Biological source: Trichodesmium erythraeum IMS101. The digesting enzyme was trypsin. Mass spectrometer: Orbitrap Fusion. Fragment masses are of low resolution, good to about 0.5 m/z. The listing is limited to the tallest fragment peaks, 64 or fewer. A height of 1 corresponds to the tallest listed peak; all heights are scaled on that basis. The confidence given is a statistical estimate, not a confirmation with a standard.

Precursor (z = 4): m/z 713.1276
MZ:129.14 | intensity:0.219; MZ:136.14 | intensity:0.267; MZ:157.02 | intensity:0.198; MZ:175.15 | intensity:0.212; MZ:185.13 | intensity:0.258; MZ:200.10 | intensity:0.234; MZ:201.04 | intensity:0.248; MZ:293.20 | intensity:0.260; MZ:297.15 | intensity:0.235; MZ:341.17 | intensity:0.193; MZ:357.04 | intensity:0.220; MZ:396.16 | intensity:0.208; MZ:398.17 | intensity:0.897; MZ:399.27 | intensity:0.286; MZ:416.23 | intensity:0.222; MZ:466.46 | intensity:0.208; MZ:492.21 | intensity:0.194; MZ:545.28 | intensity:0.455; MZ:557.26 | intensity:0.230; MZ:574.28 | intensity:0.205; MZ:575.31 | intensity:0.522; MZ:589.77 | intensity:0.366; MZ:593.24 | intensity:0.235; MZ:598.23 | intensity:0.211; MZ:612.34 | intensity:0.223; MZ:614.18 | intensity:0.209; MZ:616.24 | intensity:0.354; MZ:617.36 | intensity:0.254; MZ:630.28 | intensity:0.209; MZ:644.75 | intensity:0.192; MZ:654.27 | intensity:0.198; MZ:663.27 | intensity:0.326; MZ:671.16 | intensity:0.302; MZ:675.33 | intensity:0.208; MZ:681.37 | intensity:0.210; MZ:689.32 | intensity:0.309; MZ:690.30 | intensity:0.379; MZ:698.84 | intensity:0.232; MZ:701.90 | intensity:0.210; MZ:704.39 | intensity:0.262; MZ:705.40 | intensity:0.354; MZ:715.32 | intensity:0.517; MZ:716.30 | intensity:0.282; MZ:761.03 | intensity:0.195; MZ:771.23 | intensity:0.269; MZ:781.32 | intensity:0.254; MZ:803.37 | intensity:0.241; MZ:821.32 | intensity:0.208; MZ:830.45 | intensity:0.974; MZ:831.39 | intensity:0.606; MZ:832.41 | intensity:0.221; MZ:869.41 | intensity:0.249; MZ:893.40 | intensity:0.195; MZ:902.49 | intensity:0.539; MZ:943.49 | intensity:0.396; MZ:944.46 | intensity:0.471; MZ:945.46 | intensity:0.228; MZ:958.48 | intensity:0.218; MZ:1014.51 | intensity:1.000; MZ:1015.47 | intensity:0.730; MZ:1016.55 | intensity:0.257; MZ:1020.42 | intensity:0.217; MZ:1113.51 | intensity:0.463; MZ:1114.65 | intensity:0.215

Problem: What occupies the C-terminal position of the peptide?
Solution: The residue is arginine (R).

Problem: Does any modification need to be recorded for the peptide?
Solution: Yes, it has oxidation on M3.

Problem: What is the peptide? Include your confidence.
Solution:
  IVM(ox)TPHLGASTAEAQVNVAIDVAEQIR - 0.99

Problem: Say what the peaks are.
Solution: y1 +R = 175.15 | y3 +QI = 416.23 | y4 +E = 545.28 | y5 +A = 616.24 | y6 +V = 715.32 | y7 +D = 830.45 | y8 +I = 943.49 | y9 +A = 1014.51 | y10 +V = 1113.51 | y10(2+) = 557.26 | b13(2+) = 663.27 | b14(2+) +A = 698.84 | b17(2+) +QVN = 869.41 | y1-18 = 157.02 | y3-18 = 398.17 | b14-18(2+) = 689.32 | a2 = 185.13 | b12(2+) or y5-18 = 598.23 | y3-18 13C = 399.27 | y6 13C = 716.30 | y7 13C = 831.39 | y9 13C = 1015.47 | y10 13C = 1114.65

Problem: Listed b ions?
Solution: b13, b14 and b17.

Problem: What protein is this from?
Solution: D-3-phosphoglycerate dehydrogenase (Tery_4196, Q10X24), residues 274 to 300.